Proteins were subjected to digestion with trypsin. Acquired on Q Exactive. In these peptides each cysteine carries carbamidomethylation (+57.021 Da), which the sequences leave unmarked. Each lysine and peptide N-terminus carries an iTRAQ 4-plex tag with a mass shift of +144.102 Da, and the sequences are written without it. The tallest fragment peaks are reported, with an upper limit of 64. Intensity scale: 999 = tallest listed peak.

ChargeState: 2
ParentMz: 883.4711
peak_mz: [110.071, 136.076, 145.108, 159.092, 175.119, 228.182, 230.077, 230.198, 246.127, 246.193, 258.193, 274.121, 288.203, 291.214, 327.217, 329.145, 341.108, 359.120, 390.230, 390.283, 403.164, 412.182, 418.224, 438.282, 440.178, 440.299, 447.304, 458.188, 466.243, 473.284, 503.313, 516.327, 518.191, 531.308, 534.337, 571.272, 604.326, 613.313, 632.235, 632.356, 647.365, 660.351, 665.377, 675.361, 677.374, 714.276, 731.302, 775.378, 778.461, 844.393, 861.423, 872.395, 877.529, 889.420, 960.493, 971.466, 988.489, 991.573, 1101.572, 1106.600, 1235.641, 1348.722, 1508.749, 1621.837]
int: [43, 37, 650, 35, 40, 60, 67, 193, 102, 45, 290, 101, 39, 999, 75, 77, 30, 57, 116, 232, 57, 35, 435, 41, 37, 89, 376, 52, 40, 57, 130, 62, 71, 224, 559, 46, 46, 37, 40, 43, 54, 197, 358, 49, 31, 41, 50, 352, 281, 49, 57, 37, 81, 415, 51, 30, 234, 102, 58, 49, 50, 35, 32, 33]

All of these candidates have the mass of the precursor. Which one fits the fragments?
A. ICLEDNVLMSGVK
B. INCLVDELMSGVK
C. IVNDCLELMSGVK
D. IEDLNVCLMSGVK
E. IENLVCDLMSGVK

A, sequence ICLEDNVLMSGVK.

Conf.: 99%
What each peak is: tag ion = 145.11, int DN = 230.08, a1 = 230.20, int CL-CO = 246.13, b1 = 258.19, int CL = 274.12, y1 = 291.21, int DNV = 329.15, int EDN-H2O = 341.11, int EDN = 359.12, a2 = 390.23, y2 = 390.28, int CLE = 403.16, b2 = 418.22, y3 = 447.30, int EDNV = 458.19, a3 = 503.31, y4-H2O = 516.33, int CLED = 518.19, b3 = 531.31, y4 = 534.34, a4 = 632.36, y5-H2O = 647.37, b4 = 660.35, y5 = 665.38, b5 = 775.38, y6 = 778.46, a6 = 861.42, b6-NH3 = 872.40, y7 = 877.53, b6 = 889.42, a7 = 960.49, b7-NH3 = 971.47, b7 = 988.49, y8 = 991.57, b8 = 1101.57, y9 = 1106.60, y10 = 1235.64, y11 = 1348.72, y12 = 1508.75